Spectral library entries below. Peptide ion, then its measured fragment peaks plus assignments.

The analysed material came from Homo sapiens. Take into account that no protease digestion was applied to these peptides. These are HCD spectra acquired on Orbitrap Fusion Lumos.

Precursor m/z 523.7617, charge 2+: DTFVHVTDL
110.0714 110 H immonium
120.0809 256 F immonium
127.0390 186
129.1024 91
132.1020 310 y1
136.0758 83
144.0656 239
172.1331 90
189.0870 523 a2
201.1233 179
215.1391 220
217.0819 270 b2
237.1347 210
247.1290 201 y2
255.1116 83
256.1196 86
263.1028 99
290.1267 121
290.6303 270
303.6382 145
304.1213 81
312.1393 103
312.6414 999
334.6510 215
335.1540 229
336.2038 99 internal VHV
346.1415 141 b3-H2O
348.1560 150
354.6613 232
355.1540 117
367.6678 231
370.1499 213
376.1870 133
376.6727 490
384.2027 283 internal FVH
389.1960 110
389.6802 186
392.1625 135
398.2036 163
398.6874 265
453.2084 181 internal HVTD
480.1779 91
483.2732 152 internal FVHV
508.1723 138
519.2565 102
552.1995 95
552.2781 79
580.2528 78
584.3065 220 y5
600.2776 181 b5
624.2680 170
625.2746 193
681.3376 104 b6-H2O
683.3748 148 y6
699.3464 390 b6
708.3124 125
751.3668 211
795.3550 134
800.3931 127 b7
804.4261 76
817.5054 84
830.4418 303 y7
897.4080 90 b8-H2O
915.4202 283 b8
Chance of being right: 99%

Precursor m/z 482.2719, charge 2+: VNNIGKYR
110.0714 109
118.0863 131
120.0804 65
129.1024 355
136.0757 142 Y immonium
169.0966 62
173.0913 65
175.1190 77 y1
178.2185 68
183.0759 66
183.1128 151
187.1076 72
197.0916 62 b2-NH3
200.1031 175
214.1189 201 b2
226.1185 72
228.1343 290
229.0935 73
229.1183 361
237.1347 134
246.1448 163
260.1978 74
315.1570 206
324.1627 89
328.1610 165 b3
336.6786 91
338.1817 91 y2
350.6761 173
365.1926 64
375.7163 84 y6^2
390.1707 78
417.2276 106
424.2208 77 b4-NH3
425.7024 332
432.2509 161
432.7361 248 y7^2
465.2533 59
473.7632 83 prec-NH3^2
485.3086 122
523.2988 659 y4
546.2706 313
583.3200 104
603.2890 77
610.3314 72
626.3663 106 b6
629.3082 484
636.3866 209 y5
647.3182 676
654.2765 113
654.3572 355
690.3597 237
718.3557 999
733.3986 92 y6-NH3
750.4255 369 y6
753.3458 100
754.4202 65
765.4538 151
782.4162 180
818.4210 74
846.4134 352
850.3948 84
863.5023 86
864.4752 152 y7
875.4355 110
Chance of being right: 99%

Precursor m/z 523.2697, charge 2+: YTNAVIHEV
110.0714 99 H immonium
115.0867 25
120.0809 43
129.1023 74
136.0758 999 Y immonium
158.0925 36 internal NA-CO
159.0766 26
175.0866 25
175.0965 45
186.0872 36 internal NA
187.1080 25
192.1020 420
202.0866 47
216.0980 50 internal TN
219.1127 23
229.1183 81 y2-H2O
230.0815 55
234.1238 24
237.1234 618 a2
239.1493 39
247.1079 75 b2-H2O
251.1503 115 internal IH
265.1183 235 b2
267.1089 117 internal HE
283.1748 30
285.1558 84 internal NAV
287.1346 53 internal TNA
341.1813 33
350.2185 62 internal VIH
361.1505 68 b3-H2O
366.1760 26 y3-H2O
376.6563 36
379.1613 60 b3
380.1927 80 internal IHE
384.1879 624 y3
386.2042 35 internal TNAV
398.2386 34 internal NAVI
419.2004 40
421.2567 46 internal AVIH
441.7314 23
450.1986 67 b4
479.2611 58 y4-H2O
491.2879 53
497.2723 340 y4
507.3045 38
514.2665 24 prec-H2O^2
535.2988 138
550.2999 54
596.3408 210 y5
636.3473 59
647.3163 34
664.3418 172
667.3781 205 y6
748.3696 26
763.4088 41 y7-H2O
764.3963 103 y7-NH3
765.3907 105
766.3831 37
781.4210 531 y7
864.4620 39 y8-H2O
865.4457 58 y8-NH3
882.4686 309 y8
892.4532 37
893.4446 51
Chance of being right: 99%

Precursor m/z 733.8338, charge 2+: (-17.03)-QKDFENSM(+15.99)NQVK
120.0805 116 F immonium
127.0866 330
129.1023 722 y1-H2O
130.0859 158 y1-NH3
143.0811 155
145.0968 145
147.1127 282 y1
152.0562 175
155.0815 255
171.0764 375
222.1234 144 b2-H2O
240.1341 538 b2
242.1128 146
246.1811 231 y2
337.1505 348 b3-H2O
351.1652 117
355.1613 724 b3
466.1937 233
474.2350 289 a4
488.2823 212 y4
502.2298 437 b4
571.3207 129 y5-CH4SO
603.2792 139 a5
631.2709 236 b5
635.3196 218 y5
658.3549 253 y6-CH4SO
679.3192 155
692.8319 174
693.3260 341
701.8337 859 prec-CH4SO^2
706.3376 101
709.3315 172
719.3660 185
722.3512 620 y6
724.8288 159 prec-H2O^2
725.3212 390 prec-NH3^2
745.3134 193 b6
755.3677 159
772.3940 483 y7-CH4SO
797.3790 128
798.3886 181
819.3641 193 y7-NH3
836.3931 999 y7
843.4060 111
859.4188 163
864.4155 120
864.8913 146
884.4189 143
889.4230 128
901.4368 361 y8-CH4SO
911.4499 103
947.4307 143 y8-H2O
948.4133 181 y8-NH3
961.9542 121
965.4364 660 y8
967.4635 108
1023.4583 132
1048.5089 198 y9-CH4SO
1093.4216 134 b9
1112.5051 344 y9
1163.5396 211 y10-CH4SO
1204.4543 146 b10-NH3
1221.4840 172 b10
1227.5320 249 y10
Chance of being right: 99%

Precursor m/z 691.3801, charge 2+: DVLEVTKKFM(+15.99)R
120.0809 38 F immonium
127.0867 52
129.1024 105
136.0757 23
155.0818 44
171.0764 28
175.1189 58 y1
187.1078 309 a2
201.1231 39 internal VT
215.1027 334 b2
215.1390 30 internal LE-CO
229.1182 113 internal EV
230.1497 40 internal TK
231.0979 23
243.1339 160 internal LE
286.1389 40
322.1556 22 y2
328.1867 246 b3
336.2567 37
339.1670 35
342.2025 48 internal VLE
353.2191 27
390.1774 24
405.2241 42 y6-NH3^2
413.7325 38 y6^2
429.2345 24 a4
431.2695 30 y7-CH4SO^2
457.2295 275 b4
463.2682 106 y7^2
469.2228 90 y3
475.2659 42
495.7908 69 y8-CH4SO^2
518.7880 30 y8-H2O^2
527.7897 143 y8^2
533.3195 103 y4-CH4SO
552.3325 208 y9-CH4SO^2
556.2986 63 b5
575.3275 26 y9-H2O^2
584.3319 303 y9^2
597.3188 145 y4
601.8671 37 y10-CH4SO^2
633.8653 88 y10^2
650.3774 46
650.8730 59
657.3469 38 b6
659.3806 999 prec-CH4SO^2
661.4171 101 y5-CH4SO
682.3777 53 prec-H2O^2
682.8713 110 prec-NH3^2
725.4117 118 y5
762.4632 262 y6-CH4SO
809.4341 22 y6-NH3
826.4610 353 y6
861.5312 216 y7-CH4SO
871.4643 29
886.4054 45
913.5333 37 b8
925.5284 230 y7
990.5741 246 y8-CH4SO
1032.6080 31
1037.5465 25 y8-NH3
1054.5718 212 y8
1103.6587 128 y9-CH4SO
1167.6572 103 y9
Chance of being right: 99%